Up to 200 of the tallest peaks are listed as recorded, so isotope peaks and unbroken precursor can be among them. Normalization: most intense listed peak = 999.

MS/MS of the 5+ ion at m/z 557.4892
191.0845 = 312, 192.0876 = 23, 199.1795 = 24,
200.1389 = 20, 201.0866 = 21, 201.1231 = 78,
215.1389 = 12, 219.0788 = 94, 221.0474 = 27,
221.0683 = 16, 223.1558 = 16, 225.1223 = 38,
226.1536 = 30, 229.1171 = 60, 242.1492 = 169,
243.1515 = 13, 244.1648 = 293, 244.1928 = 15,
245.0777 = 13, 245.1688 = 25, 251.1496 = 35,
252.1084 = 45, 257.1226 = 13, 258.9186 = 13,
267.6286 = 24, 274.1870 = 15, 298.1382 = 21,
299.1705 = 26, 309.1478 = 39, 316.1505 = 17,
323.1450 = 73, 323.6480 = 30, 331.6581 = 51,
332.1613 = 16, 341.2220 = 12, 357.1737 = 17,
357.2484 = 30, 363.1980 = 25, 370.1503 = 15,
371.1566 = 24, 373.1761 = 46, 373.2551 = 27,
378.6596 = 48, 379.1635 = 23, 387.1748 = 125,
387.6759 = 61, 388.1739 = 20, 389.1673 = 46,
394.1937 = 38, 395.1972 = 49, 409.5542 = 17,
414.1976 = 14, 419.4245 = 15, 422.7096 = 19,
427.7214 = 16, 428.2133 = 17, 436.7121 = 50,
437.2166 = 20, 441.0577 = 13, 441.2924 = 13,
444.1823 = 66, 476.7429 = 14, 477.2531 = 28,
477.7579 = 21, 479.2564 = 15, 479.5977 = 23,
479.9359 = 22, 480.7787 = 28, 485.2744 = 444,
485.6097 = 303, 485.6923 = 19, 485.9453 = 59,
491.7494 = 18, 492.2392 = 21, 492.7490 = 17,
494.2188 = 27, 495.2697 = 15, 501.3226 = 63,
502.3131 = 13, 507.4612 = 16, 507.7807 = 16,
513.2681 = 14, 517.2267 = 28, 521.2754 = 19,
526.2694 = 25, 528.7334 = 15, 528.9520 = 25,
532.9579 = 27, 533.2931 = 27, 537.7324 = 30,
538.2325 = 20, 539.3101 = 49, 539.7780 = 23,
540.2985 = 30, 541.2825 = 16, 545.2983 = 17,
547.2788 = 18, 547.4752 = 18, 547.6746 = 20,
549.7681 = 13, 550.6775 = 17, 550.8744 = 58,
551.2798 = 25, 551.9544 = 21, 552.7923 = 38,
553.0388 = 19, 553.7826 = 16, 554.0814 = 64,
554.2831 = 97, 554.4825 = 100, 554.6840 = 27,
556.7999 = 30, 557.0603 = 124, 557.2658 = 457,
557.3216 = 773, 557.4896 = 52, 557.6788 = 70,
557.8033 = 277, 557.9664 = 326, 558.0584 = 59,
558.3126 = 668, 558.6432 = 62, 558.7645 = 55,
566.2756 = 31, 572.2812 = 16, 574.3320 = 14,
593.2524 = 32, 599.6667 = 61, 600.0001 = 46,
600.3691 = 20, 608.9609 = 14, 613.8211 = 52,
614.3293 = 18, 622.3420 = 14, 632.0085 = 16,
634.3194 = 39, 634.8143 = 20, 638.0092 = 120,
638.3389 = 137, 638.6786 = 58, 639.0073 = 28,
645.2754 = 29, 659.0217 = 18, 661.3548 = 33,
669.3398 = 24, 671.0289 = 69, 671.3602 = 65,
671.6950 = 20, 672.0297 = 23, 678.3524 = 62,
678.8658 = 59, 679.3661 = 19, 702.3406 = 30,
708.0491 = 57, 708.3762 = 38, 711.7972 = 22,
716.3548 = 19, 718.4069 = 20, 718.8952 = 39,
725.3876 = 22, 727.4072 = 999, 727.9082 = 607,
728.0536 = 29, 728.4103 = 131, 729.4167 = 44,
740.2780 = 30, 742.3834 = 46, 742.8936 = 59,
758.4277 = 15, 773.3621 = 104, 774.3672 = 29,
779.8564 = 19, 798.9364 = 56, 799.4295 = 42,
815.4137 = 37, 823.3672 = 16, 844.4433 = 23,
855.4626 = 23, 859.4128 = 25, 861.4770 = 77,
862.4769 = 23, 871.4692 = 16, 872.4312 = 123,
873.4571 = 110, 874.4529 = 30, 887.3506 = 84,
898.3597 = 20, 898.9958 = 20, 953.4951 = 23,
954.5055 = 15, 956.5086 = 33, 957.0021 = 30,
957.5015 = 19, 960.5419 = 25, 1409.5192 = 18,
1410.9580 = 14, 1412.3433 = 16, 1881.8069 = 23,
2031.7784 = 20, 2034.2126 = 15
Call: NHHQQQVDSIIKEHEVSIQRTEK
How sure: near certain, 99%
Mods: none; Formula: C117H191N39O40; Order not shown by the fragments: N1-H2, S17-I18, Q19-K23
Identified fragments:
- y16+++ isotope, 638.34
- b6++, 387.17
- y16+++, 638.01
- p-NH3^5 2nd isotope, 554.48
- p-NH3^5 isotope, 554.28
- y7, 861.48
- b5++, 323.15
- y17+++, 671.03
- y17+++ isotope, 671.36
- p-NH3^5, 554.08
- y11++, 678.35
- y15+++, 599.67
- b6++ isotope, 387.68
- y16+++ 2nd isotope, 638.68
- y13++, 798.94
- p^5, 557.49
- y10++, 613.82
- b7++, 436.71
- b6-NH3++, 378.66
- b3, 389.17
- y15+++ isotope, 600.00
- y12++, 742.38
- b2, 252.11
- y5, 661.35
- y16++, 956.51
- b9++, 537.73
- b5++ isotope, 323.65
- y16++ isotope, 957.00
- b5, 645.28
- b4, 517.23
- y16+++ 3rd isotope, 639.01
- y8++, 480.78
- b8++, 494.22
- p-NH3^5 3rd isotope, 554.68
- y13+++ isotope, 533.29
- y13+++, 532.96
- y8, 960.54
- b3-H2O, 371.16
- y11-H2O++, 669.34
- y7-NH3, 844.44
- y14++, 855.46
- y7 isotope, 862.48
- b6-NH3++ isotope, 379.16
- y17+++ 3rd isotope, 672.03
- internal DSI-H2O, 298.14
- y17+++ 2nd isotope, 671.70
- b7++ isotope, 437.22
- b6++ 2nd isotope, 388.17
- b9++ isotope, 538.23
- y15++, 899.00
- y16++ 2nd isotope, 957.50
- y10+++, 409.55
- y9++, 545.30
- internal DSI, 316.15
- b9-H2O++, 528.73
- y12+++, 495.27

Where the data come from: The sample material stems from Homo sapiens. Sample details: strain: HEK293; material: cell lysate; extract: GFP-Trap affinity pull-down. Digestion enzyme: trypsin. MS2 spectra: HCD, acquired on Q Exactive HF-X.